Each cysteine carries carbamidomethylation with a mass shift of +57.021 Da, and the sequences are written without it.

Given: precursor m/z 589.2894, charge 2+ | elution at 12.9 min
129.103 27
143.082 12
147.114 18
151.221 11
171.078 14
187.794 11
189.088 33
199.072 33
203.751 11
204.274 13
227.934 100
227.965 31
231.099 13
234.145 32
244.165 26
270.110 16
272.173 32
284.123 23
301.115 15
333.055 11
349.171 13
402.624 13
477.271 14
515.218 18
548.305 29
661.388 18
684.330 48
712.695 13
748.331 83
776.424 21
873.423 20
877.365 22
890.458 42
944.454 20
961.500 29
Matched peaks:
147.114  y1
234.145  y2
349.171  y3
477.271  y4
548.305  y5
661.388  y6
776.424  y7
890.458  y8
961.500  y9
129.103  y1-H2O
873.423  y8-NH3
199.072  b2-H2O
270.110  b3-H2O
189.088  a2
301.115  internal AND
Match: DTANDLAKDSK
How sure: confident, 99%
PTMs: none; Elemental formula: C47H80N14O21; Calculated mass: 1176.5622 Da; Share of listed intensity explained: 41%; Backbone bonds with an ion: 9 of 10; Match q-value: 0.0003; Protein's organism: Mus musculus; Neutral mass: 1176.564 Da; Residues the ladder does not order: D1-T2

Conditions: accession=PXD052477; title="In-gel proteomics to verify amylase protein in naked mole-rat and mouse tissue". The study's record names Mus musculus and Heterocephalus glaber. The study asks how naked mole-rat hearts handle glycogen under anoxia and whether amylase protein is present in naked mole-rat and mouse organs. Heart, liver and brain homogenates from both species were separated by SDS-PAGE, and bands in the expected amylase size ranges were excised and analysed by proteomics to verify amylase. Tissue homogenized in RIPA, SDS-PAGE, gel bands (22-65 kDa) excised, reduced, alkylated, trypsin digested, StageTip cleanup; nanoLC C18 on Orbitrap Exploris 480 with FAIMS (-40/-60 V), DDA top 12. Conditions of this sample: extract: in-gel tryptic digest. Digestion enzyme: trypsin. Which instrument and fragmentation? Orbitrap Exploris 480 and HCD.